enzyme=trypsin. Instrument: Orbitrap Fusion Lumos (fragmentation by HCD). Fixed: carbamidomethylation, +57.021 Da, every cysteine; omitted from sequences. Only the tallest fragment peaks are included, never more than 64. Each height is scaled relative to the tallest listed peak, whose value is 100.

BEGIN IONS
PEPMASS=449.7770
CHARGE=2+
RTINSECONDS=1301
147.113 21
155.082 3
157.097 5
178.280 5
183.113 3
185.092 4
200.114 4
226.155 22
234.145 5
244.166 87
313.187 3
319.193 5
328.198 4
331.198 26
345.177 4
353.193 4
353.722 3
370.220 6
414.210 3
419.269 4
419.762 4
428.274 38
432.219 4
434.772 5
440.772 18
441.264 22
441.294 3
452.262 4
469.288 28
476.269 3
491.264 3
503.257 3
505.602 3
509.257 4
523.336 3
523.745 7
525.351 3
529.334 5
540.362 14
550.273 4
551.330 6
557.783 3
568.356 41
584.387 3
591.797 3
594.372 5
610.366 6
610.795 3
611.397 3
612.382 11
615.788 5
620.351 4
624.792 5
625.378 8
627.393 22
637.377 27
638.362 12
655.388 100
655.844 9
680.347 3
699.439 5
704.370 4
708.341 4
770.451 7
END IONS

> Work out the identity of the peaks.
m/z 147.113: y1 +K
m/z 244.166: y2 +P
m/z 331.198: y3 +S
m/z 529.334: y5 +VV
m/z 699.439: y7 +AV
m/z 200.114: b1 +[+43.0058]-R
m/z 370.220: b3 +AV
m/z 469.288: b4 +V
m/z 568.356: b5 +V
m/z 655.388: b6 +S
m/z 328.198: b6^2+
m/z 226.155: y2-H2O
m/z 313.187: y3-H2O
m/z 353.193: b3-NH3
m/z 452.262: b4-NH3
m/z 551.330: b5-NH3
m/z 637.377: b6-H2O
m/z 638.362: b6-NH3
m/z 319.193: b6-H2O^2+
m/z 441.294: a4
m/z 540.362: a5
m/z 627.393: a6
m/z 440.772: precursor-H2O^2+
m/z 441.264: precursor-NH3^2+
m/z 157.097: int SP-CO
m/z 185.092: int SP

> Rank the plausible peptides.
[+43.0058]-RAVVVSPK
Probability correct: 90%

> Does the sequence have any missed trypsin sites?
1 missed, following R1.

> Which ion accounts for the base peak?
m/z 655.388, ion b6, the first 6 residues (RAVVVS), charge 1+.